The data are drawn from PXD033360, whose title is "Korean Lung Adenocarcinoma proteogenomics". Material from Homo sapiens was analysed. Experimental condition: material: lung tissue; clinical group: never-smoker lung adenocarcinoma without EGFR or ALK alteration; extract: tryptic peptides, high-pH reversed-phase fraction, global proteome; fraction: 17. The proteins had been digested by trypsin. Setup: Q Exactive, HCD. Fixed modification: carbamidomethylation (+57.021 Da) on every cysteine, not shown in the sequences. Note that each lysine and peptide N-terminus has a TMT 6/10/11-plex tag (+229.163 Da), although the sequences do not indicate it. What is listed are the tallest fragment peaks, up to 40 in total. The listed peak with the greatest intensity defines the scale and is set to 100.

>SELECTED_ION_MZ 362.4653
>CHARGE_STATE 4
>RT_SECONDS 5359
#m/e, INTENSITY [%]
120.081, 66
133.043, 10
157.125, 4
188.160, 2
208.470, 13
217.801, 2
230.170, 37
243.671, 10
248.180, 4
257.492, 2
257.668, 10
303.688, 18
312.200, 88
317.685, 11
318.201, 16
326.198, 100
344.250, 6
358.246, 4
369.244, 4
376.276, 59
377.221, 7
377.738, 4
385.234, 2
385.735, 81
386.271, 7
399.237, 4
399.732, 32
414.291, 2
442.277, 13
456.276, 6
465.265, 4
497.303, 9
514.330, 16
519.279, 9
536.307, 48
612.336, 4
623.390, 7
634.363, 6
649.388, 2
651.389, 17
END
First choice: RQHFLCK
Estimated probability: 99%
Monoisotopic mass: 1445.8331 Da; Precursor error: -0.7 ppm; Intensity explained: 61%; Backbone bonds with an ion: 6 of 6; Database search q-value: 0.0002; Protein: Regenerating islet-derived protein 4 (REG4, Q9BYZ8); Protein positions: 149-155; Measured neutral mass: 1445.832 Da; Order not shown by the fragments: none
Marked peaks: {"120.081": "F immonium", "133.043": "C(cam) immonium", "217.801": "b3+++", "230.170": "tag ion", "257.668": "b2++", "317.685": "b3-NH3++", "326.198": "b3++", "376.276": "y1", "386.271": "b1", "399.732": "b4++", "456.276": "b5++", "497.303": "b2-NH3", "514.330": "b2", "519.279": "y2-NH3", "536.307": "y2", "623.390": "a3", "634.363": "b3-NH3", "649.388": "y3", "651.389": "b3"}